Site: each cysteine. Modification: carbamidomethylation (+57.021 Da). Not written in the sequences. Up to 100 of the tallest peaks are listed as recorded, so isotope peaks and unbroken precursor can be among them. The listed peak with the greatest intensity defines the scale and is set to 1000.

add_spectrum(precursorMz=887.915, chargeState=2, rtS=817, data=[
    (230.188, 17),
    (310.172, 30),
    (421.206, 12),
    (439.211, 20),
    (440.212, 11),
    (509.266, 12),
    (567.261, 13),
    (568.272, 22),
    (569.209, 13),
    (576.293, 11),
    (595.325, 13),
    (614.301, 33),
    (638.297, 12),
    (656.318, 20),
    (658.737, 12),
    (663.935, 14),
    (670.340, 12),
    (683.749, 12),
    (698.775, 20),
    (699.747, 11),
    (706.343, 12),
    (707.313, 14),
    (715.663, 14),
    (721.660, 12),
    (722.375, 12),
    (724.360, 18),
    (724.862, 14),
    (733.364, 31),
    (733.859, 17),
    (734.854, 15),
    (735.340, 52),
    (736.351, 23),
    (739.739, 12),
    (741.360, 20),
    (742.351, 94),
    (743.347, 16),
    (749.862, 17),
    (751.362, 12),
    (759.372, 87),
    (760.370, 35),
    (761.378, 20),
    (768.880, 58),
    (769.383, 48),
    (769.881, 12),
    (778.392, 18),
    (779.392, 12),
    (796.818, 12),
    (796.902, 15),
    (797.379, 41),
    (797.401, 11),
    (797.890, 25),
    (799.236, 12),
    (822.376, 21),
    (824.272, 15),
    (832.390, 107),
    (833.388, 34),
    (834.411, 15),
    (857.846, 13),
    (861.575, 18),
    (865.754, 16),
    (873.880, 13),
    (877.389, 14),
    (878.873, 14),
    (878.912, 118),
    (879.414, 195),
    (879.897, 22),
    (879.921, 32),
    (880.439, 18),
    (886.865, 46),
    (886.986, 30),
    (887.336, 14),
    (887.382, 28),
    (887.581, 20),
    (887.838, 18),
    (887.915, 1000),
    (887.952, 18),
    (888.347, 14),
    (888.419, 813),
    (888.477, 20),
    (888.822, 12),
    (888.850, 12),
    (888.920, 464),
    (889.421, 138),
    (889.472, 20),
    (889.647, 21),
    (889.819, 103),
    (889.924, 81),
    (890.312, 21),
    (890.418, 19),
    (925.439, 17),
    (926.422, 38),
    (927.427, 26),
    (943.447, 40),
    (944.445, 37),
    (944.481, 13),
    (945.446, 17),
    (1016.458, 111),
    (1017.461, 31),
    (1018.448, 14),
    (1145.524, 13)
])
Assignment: QTGKESQPSPPAQEAGY, probability 0.99
Modifications: none | Backbone bonds with an ion: 8 of 16 | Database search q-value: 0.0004 | From protein: Microtubule-associated protein 2 (MAP2, P11137) | Residues: 621-637 | Protein's organism: Homo sapiens | Order not fixed by the main ion series: Q1-Q7, P8-S9, Q13-E14
What each peak is: 567.26 y5, 614.30 b6-NH3, 638.30 y6, 724.36 b14-H2O(2+), 724.86 b14-H2O(2+) isotope, 733.36 b14(2+), 733.86 b14(2+) isotope, 735.34 y7, 736.35 y7 isotope, 741.36 b7-H2O, 742.35 b7-NH3, 743.35 b7-NH3 isotope, 759.37 b7, 760.37 b7 isotope, 761.38 b7 2nd isotope, 768.88 b15(2+), 769.38 b15(2+) isotope, 769.88 b15(2+) 2nd isotope, 797.38 b16(2+), 797.89 b16(2+) isotope, 832.39 y8, 833.39 y8 isotope, 878.91 precursor-H2O(2+), 879.41 precursor-NH3(2+), 879.92 precursor-NH3(2+) isotope, 887.92 precursor(2+), 888.42 precursor(2+) isotope, 925.44 b9-H2O, 926.42 b9-NH3, 927.43 b9-NH3 isotope, 943.45 b9, 944.45 b9 isotope, 945.45 b9 2nd isotope, 1016.46 y10, 1017.46 y10 isotope, 1018.45 y10 2nd isotope

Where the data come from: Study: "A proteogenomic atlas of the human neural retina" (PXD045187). Biological source: Homo sapiens. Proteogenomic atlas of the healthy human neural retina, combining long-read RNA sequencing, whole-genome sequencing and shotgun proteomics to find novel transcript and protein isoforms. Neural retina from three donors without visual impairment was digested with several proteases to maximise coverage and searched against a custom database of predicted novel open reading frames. The sample: material: neural retina; clinical group: healthy (no visual impairment). The protease here was chymotrypsin. Spectra from timsTOF Pro 2.